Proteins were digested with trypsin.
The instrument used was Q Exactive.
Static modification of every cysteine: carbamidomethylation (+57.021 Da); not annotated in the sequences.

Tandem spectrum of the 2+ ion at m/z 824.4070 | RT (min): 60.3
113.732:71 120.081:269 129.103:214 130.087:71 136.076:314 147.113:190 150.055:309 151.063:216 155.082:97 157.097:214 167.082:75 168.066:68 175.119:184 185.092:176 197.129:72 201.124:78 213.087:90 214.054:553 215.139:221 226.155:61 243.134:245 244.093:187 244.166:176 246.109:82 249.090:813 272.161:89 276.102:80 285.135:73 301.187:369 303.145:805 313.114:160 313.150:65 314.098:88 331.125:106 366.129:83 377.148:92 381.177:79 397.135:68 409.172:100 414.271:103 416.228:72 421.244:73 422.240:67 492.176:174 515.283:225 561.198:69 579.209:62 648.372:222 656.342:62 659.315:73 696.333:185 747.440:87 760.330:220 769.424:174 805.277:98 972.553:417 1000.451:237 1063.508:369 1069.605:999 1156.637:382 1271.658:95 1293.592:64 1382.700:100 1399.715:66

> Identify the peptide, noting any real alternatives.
{"TM[+15.9949]QDSPPQVSFIGPK": "almost certain, 99%"}

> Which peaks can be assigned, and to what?
imm. F (120.081), y1-H2O (129.103), y1-NH3 (130.087), y1 (147.113), int GP (155.082), b2-CH4SO (185.092), y2-H2O (226.155), int QD (244.093), y2 (244.166), b2 (249.090), int M[+15.9949]Q (276.102), y3 (301.187), int QDS-H2O (313.114), b3-CH4SO (313.150), int QDS (331.125), b3 (377.148), y4 (414.271), int PPQV (422.240), b4 (492.176), b5-H2O (561.198), b5 (579.209), y6 (648.372), int PPQVSF (656.342), y7 (747.440), y9 (972.553), y10 (1069.605), y11 (1156.637), y12 (1271.658), y13-NH3 (1382.700), y13 (1399.715)

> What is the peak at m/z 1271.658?
The peak at m/z 1271.658 is y12: the last 12 residues (DSPPQVSFIGPK), charge 1+.

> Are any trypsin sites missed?
None.

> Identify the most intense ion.
The signal at m/z 1069.605 is annotated y10: the last 10 residues (PPQVSFIGPK), charge 1+.